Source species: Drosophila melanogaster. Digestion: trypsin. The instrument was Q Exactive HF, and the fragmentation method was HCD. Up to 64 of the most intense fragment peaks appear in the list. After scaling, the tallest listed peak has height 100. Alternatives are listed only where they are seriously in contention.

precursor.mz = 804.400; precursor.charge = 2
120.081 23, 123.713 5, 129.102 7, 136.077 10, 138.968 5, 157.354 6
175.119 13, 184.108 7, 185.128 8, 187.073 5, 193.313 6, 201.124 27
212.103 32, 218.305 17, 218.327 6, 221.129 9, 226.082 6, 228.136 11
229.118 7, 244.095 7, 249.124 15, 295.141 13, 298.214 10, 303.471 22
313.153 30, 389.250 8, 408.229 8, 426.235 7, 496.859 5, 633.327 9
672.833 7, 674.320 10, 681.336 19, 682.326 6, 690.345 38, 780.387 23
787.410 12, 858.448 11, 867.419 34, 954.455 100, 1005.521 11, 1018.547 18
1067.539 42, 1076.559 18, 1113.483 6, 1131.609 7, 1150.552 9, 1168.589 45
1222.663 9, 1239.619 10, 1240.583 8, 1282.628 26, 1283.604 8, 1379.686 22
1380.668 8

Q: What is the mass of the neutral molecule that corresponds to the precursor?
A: (m/z − 1.00728) × 2 = 1606.785 Da.

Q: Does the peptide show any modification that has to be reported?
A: None to report.

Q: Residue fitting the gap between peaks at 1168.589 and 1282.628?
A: Delta = 114.039; match: asparagine (N) (residue mass 114.043).

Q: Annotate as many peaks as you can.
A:
m/z 120.081: imm. F
m/z 175.119: y1
m/z 184.108: int PN-CO
m/z 201.124: a2
m/z 212.103: int PN
m/z 229.118: b2
m/z 295.141: int PNT-H2O
m/z 313.153: int PNT
m/z 389.250: y3
m/z 426.235: int IPNT
m/z 633.327: y5
m/z 681.336: y12-H2O++
m/z 690.345: y12++
m/z 780.387: y6
m/z 867.419: y7
m/z 954.455: y8
m/z 1067.539: y9
m/z 1168.589: y10
m/z 1282.628: y11
m/z 1379.686: y12

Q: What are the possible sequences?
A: DIPNTLSSFEDLTR
P(correct): 99%

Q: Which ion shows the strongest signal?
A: Peak m/z 954.455 -> y8: the last 8 residues (SSFEDLTR), charge 1+.